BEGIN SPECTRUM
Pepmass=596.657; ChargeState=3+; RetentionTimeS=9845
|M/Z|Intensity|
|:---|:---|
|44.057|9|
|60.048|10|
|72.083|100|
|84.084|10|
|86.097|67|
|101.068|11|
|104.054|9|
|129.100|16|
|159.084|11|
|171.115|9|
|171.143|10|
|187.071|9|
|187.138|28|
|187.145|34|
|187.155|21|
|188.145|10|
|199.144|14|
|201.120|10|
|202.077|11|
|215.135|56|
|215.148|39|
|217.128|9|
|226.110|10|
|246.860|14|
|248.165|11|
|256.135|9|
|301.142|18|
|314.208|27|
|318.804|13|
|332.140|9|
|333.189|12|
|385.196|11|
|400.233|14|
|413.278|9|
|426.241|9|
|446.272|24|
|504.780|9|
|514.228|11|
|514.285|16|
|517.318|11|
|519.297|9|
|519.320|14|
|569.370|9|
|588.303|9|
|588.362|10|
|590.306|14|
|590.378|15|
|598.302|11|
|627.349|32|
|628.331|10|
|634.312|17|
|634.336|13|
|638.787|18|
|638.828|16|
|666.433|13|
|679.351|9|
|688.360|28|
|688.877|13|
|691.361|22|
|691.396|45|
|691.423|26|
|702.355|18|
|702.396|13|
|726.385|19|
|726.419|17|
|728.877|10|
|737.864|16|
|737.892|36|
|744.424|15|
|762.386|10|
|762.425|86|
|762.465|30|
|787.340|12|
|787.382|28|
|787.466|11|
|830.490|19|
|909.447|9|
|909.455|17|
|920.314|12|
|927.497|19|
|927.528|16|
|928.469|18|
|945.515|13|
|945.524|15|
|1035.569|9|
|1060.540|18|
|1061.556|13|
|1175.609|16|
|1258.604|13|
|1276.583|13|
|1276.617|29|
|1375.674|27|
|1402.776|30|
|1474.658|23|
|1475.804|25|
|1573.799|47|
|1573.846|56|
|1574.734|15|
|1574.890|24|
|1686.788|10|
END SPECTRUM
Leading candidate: TLVVVTDDDKNAALSAR 99%
Molecular formula: C75H130N22O28
Theoretical neutral mass: 1786.9425 Da
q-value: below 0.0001
Protein: Large ribosomal subunit protein uL4 (rplD, A5VLK4)
Organism: Limosilactobacillus reuteri
Order not shown by the fragments: T1-L2, S15-R17
Fragment assignments: 72.083 is immonium V, 84.084 is immonium K-NH3, 86.097 is immonium L/I, 187.145 is a2, 188.145 is a2 isotope, 215.135 is b2, 314.208 is b3, 333.189 is y3, 413.278 is b4, 446.272 is y4, 517.318 is y5, 588.303 is y11^2+, 588.362 is y6, 638.828 is y12^2+, 679.351 is y13-H2O^2+, 688.360 is y13^2+, 702.396 is y7, 728.877 is y14-H2O^2+, 737.892 is y14^2+, 787.382 is y15^2+, 830.490 is y8, 927.497 is y9-H2O, 928.469 is y9-NH3, 945.515 is y9, 1060.540 is y10, 1061.556 is y10 isotope, 1175.609 is y11, 1258.604 is y12-H2O, 1276.617 is y12, 1375.674 is y13, 1573.799 is y15
Further peaks fit a co-eluting peptide: ANKAELVSNVATATGLTK (3+), giving 248.165 is y2, 519.320 is y5, 627.349 is b6, 691.396 is y7, 726.419 is b7

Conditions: Sample conditions: organism: Lactobacillus reuteri; strain: ATCC 23272; material: cell pellet; time: 60 h growth; medium: MRS broth, anaerobic. The proteins underwent trypsin digestion. The peptides were measured on TripleTOF 5600.